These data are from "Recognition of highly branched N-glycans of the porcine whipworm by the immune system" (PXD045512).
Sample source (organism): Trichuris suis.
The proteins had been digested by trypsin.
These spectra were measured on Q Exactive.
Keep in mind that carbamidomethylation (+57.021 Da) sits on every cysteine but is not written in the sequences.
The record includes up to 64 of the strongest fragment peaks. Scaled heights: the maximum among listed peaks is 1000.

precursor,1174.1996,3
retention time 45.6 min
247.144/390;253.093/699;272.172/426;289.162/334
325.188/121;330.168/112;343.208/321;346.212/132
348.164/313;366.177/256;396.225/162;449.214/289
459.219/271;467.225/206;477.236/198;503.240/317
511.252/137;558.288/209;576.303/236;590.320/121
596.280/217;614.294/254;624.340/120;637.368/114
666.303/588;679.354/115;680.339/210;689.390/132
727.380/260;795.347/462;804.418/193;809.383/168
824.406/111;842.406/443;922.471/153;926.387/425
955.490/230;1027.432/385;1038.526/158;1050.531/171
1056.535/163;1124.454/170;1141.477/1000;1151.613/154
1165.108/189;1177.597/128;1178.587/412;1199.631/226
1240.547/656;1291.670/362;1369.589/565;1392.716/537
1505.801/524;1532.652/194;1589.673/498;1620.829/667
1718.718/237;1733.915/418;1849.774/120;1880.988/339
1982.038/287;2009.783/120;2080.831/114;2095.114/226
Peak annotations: 272.172 y2 +PR; 343.208 y3 +A; 503.240 y4 +C; 666.303 y5 +Y; 795.347 y6 +E; 926.387 y7 +M; 1027.432 y8 +T; 1141.477 y9 +N; 1240.547 y10 +V; 1369.589 y11 +E; 1532.652 y12 +Y; 1589.673 y13 +G; 1718.718 y14 +E; 2009.783 y16 +CM; 2080.831 y17 +A; 247.144 b2 +VF; 346.212 b3 +V; 576.303 b5 +TE; 689.390 b6 +I; 804.418 b7 +D; 1199.631 b11; 1124.454 y9-NH3; 558.288 b5-H2O; 325.188 internal PIN; 330.168 internal VTE; 396.225 internal PINA; 477.236 internal FVTE; 637.368 internal PINALQ
Interpretation: VFVTEIDPINALQACMEGYEVNTMEYCAPR, very high, 99%
Molecular formula: C152H234N38O50S4; Matched intensity: 47%; Bond coverage: 21 of 29; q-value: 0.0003; Source protein: Adenosylhomocysteinase (M513_01073, A0A085MXD7); Measured neutral mass: 3519.577 Da